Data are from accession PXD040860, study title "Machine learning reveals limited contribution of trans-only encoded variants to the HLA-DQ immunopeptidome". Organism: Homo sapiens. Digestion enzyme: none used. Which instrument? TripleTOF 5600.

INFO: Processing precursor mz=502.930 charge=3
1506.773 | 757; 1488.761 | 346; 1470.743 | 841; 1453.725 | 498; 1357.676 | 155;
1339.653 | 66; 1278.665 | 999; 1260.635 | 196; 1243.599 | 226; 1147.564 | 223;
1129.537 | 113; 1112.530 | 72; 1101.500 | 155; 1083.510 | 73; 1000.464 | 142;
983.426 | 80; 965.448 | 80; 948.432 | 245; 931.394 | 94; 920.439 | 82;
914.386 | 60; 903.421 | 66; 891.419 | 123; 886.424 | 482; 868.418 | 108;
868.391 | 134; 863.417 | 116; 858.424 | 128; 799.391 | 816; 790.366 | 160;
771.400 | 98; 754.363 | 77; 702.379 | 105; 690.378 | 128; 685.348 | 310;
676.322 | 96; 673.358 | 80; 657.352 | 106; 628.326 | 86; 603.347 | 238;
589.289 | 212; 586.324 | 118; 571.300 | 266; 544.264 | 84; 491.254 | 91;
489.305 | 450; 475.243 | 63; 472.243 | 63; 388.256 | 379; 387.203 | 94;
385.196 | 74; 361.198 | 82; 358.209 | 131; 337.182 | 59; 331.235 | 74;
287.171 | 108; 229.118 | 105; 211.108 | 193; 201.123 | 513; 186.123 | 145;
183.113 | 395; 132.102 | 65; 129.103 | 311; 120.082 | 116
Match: EVGFRGGNSNTGKAL
Estimated confidence: firm
Also possible: none in contention
Mods: none
Molecular formula: C63H103N21O22
Protein match: Cochlin (COCH, O43405)
Protein positions: 234-248
Order taken from the database: E1-V2, G3-N8, K13-A14
Annotated peaks: 1278.665 -> y13; 799.391 -> b8-H2O; 1506.773 -> precursor; 201.123 -> a2; 886.424 -> b9-H2O; 489.305 -> y5; 388.256 -> y4; 685.348 -> b7-H2O; 571.300 -> b5-H2O; 603.347 -> y6; 1260.635 -> y13-H2O; 211.108 -> b2-H2O; 1357.676 -> b14-H2O; 1101.500 -> b11-H2O; 186.123 -> GK internal; 1000.464 -> b10-H2O; 358.209 -> TGKA internal; 690.378 -> y7; 586.324 -> y6-NH3; 120.082 -> imm(F); 287.171 -> TGK internal; 229.118 -> b2; 628.326 -> b6-H2O; 361.198 -> GFR internal; 673.358 -> y7-NH3; 385.196 -> RGGN internal; 331.235 -> y3; 132.102 -> y1; 337.182 -> y7-NH3++